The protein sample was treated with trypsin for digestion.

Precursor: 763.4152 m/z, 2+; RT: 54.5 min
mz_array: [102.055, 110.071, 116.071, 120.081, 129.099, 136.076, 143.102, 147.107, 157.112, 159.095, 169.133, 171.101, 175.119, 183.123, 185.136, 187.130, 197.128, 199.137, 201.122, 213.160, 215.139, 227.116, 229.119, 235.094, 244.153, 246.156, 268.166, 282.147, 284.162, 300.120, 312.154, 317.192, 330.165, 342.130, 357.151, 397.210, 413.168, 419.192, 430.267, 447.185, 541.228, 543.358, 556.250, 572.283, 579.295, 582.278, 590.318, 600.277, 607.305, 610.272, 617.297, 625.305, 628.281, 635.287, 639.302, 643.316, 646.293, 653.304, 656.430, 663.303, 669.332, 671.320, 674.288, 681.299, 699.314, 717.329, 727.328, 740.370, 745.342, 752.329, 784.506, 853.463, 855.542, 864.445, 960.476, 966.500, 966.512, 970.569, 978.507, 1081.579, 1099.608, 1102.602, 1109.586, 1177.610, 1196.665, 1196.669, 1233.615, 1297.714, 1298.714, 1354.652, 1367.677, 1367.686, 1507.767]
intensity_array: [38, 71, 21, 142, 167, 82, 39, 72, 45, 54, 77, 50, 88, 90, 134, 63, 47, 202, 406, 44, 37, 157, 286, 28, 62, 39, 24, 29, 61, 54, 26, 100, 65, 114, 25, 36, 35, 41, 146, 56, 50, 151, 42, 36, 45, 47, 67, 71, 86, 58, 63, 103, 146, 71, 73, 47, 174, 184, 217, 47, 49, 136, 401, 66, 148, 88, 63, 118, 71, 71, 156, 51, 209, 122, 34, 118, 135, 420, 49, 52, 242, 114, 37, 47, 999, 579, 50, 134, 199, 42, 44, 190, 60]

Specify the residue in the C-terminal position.
Arginine (R)

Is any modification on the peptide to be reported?
No, none to report.

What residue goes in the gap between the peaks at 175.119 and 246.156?
That is a gap of 71.037, so it matches alanine (A) (residue mass 71.037).

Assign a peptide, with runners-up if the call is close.
DLTPEDAQLLLAAR
Confidence: 0.99

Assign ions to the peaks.
1196.665 [y11] | 970.569 [y9] | 201.122 [a2] | 229.119 [b2] | 1099.608 [y10] | 855.542 [y8] | 1298.714 [y12 isotope] | 784.506 [y7] | 543.358 [y5] | 1297.714 [y12] | 342.130 [internal PED] | 317.192 [y3] | 175.119 [y1] | 590.318 [y11-NH3++] | 330.165 [b3] | 541.228 [internal PEDAQ] | 246.156 [y2] | 102.055 [imm(E)] | 413.168 [internal PEDA] | 312.154 [b3-H2O]